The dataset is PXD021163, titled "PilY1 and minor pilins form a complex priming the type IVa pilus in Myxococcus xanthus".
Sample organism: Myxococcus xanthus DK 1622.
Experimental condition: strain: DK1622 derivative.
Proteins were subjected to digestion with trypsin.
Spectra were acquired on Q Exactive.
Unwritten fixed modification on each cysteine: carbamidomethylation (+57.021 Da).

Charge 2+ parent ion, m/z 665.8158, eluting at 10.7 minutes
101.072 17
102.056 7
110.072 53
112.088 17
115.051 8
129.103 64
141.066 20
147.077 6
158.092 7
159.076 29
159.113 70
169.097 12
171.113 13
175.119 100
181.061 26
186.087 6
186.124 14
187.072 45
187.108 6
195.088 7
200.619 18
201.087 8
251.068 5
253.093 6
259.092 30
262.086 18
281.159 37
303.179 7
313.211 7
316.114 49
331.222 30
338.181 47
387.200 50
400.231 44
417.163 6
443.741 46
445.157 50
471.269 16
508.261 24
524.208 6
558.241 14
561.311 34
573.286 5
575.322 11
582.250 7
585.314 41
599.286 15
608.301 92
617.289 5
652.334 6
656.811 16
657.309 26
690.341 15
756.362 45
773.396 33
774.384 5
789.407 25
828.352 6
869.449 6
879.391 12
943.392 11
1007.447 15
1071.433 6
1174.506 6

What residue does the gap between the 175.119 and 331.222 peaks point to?
The spacing of 156.103 matches arginine (R), whose residue mass is 156.101.

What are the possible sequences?
DAEELPDTERR (99%)

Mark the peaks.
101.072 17 ?
102.056 7 imm(E)
110.072 53 ?
112.088 17 imm(R-NH3)
115.051 8 ?
129.103 64 ?
141.066 20 ?
147.077 6 ?
158.092 7 y1-NH3
159.076 29 a2
159.113 70 ?
169.097 12 ?
171.113 13 ?
175.119 100 y1
181.061 26 ?
186.087 6 ?
186.124 14 ?
187.072 45 b2
187.108 6 ?
195.088 7 ?
200.619 18 ?
201.087 8 internal AE
251.068 5 ?
253.093 6 ?
259.092 30 internal EE
262.086 18 ?
281.159 37 ?
303.179 7 ?
313.211 7 y2-H2O
316.114 49 b3
331.222 30 y2
338.181 47 ?
387.200 50 y6 2+
400.231 44 ?
417.163 6 a4
443.741 46 y7 2+
445.157 50 b4
471.269 16 ?
508.261 24 y8 2+
524.208 6 ?
558.241 14 b5
561.311 34 y4
573.286 5 ?
575.322 11 ?
582.250 7 ?
585.314 41 ?
599.286 15 ?
608.301 92 y10 2+
617.289 5 ?
652.334 6 ?
656.811 16 prec-H2O 2+
657.309 26 prec-NH3 2+
690.341 15 ?
756.362 45 y6-NH3
773.396 33 y6
774.384 5 ?
789.407 25 ?
828.352 6 ?
869.449 6 y7-NH3
879.391 12 ?
943.392 11 ?
1007.447 15 ?
1071.433 6 ?
1174.506 6 ?

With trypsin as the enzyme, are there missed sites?
Missed cleavages: 1; C-terminal to R10.

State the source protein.
Phosphoenolpyruvate carboxylase (ppc, Q1D3N4), residues 322 to 332.

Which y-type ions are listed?
y1, y2, y4, y6, y7, y8 and y10.